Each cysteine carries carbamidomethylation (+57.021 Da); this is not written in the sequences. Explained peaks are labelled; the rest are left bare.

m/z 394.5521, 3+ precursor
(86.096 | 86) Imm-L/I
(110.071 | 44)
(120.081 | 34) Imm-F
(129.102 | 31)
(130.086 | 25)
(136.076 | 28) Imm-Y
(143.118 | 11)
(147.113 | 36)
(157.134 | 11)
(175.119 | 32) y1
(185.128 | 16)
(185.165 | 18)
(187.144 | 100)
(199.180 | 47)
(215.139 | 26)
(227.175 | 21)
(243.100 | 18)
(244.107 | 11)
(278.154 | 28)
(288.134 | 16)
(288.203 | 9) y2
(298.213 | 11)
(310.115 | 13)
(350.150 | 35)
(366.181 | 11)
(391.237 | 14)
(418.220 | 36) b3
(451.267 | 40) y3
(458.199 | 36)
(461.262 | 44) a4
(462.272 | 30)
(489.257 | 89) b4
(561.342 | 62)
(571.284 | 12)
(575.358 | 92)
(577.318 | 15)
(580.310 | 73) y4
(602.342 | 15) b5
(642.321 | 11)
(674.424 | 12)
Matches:
1) RFNALQ(+0.98)YLR, 99%
Explained intensity: 37%
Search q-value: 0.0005
Neutral mass: 1180.634 Da
Order taken from the database: R1-N3

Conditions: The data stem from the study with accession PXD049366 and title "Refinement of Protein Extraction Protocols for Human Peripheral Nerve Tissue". Sampled organism(s): Homo sapiens. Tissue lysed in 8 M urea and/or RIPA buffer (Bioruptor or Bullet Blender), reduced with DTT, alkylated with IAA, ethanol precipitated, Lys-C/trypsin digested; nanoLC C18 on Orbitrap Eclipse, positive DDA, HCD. Recorded for this sample: material: sural nerve tissue, fresh frozen; extract: RIPA buffer then 8 M urea, Bullet Blender; dose: 4700 µg tissue. Proteins were proteolysed with trypsin. MS instrument: Orbitrap Eclipse | fragmentation: HCD.